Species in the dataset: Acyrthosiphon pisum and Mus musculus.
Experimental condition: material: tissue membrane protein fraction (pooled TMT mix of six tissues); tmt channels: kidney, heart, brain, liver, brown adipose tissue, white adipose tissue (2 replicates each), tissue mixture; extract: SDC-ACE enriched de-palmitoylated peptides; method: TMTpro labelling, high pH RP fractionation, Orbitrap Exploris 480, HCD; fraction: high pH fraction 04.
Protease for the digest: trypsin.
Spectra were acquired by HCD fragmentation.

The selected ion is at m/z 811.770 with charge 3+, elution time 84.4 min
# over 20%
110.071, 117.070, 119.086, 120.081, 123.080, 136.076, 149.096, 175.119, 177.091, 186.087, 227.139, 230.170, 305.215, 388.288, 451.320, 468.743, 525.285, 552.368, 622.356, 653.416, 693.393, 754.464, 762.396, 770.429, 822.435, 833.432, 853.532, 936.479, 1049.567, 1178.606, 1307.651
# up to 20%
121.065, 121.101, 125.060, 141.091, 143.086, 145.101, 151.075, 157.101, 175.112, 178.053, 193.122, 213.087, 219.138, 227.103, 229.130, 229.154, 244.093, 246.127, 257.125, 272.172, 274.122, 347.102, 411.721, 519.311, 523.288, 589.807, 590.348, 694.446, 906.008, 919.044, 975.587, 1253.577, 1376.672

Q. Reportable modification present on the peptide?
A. Yes, this peptide carries a TMTpro tag on the N-terminus, carbamidomethylation on C10 and a TMTpro tag on K16.

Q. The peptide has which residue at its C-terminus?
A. Residue: lysine (K).

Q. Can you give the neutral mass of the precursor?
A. 2432.288 Da. Working: subtract the proton mass 1.00728 from the m/z, then multiply by 3.

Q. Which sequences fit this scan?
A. [+304.2071]-SMVAENLEEC[+57.0215]IVTTTK[+304.2071] (firm)

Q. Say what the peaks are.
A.
ion	m/z
whole tag	305.215
y1	451.320
b2	523.288
y2	552.368
b3	622.356
y3	653.416
b4	693.393
y4	754.464
b5	822.435
y5	853.532
b6	936.479
b7	1049.567
b8	1178.606
b9	1307.651

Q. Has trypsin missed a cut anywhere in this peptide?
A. Zero missed sites.

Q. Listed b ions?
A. b2, b3, b4, b5, b6, b7, b8 and b9.

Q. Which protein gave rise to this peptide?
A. Titin (Ttn, A2ASS6, Mus musculus), residues 28803 to 28818.

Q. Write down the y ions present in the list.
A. y1, y2, y3, y4 and y5.